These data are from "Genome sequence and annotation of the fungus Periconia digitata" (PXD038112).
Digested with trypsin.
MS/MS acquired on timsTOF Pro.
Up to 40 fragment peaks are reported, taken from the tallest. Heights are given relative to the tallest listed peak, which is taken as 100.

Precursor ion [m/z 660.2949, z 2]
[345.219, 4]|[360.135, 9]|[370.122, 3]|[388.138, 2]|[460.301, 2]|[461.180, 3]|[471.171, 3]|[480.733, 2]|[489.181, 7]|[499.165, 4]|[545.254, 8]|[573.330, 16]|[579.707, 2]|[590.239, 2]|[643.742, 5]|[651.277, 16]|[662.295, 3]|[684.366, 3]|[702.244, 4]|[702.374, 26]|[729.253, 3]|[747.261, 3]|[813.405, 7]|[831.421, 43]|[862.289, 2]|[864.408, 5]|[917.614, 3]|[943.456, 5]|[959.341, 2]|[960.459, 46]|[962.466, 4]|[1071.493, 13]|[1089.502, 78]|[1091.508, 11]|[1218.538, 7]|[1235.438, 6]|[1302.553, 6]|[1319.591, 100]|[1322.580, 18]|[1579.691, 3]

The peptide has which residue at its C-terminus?
Residue: arginine (R).

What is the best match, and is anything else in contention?
1. TEEEEEDLGLR, very high

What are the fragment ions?
- y3, 345.219
- b3, 360.135
- b4-H2O, 471.171
- y8++, 480.733
- b4, 489.181
- y9++, 545.254
- y5, 573.330
- y6-H2O, 684.366
- y6, 702.374
- b6-H2O, 729.253
- b6, 747.261
- y7-H2O, 813.405
- y7, 831.421
- b7, 862.289
- y8, 960.459
- y9-H2O, 1071.493
- y9, 1089.502
- y10, 1218.538
- p, 1319.591

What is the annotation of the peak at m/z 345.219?
For m/z 345.219, the assignment is y3: the last 3 residues (GLR), charge 1+.

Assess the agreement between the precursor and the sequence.
The error is -10.3 ppm relative to the theoretical m/z of 660.3017.

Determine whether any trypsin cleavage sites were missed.
Count: 0.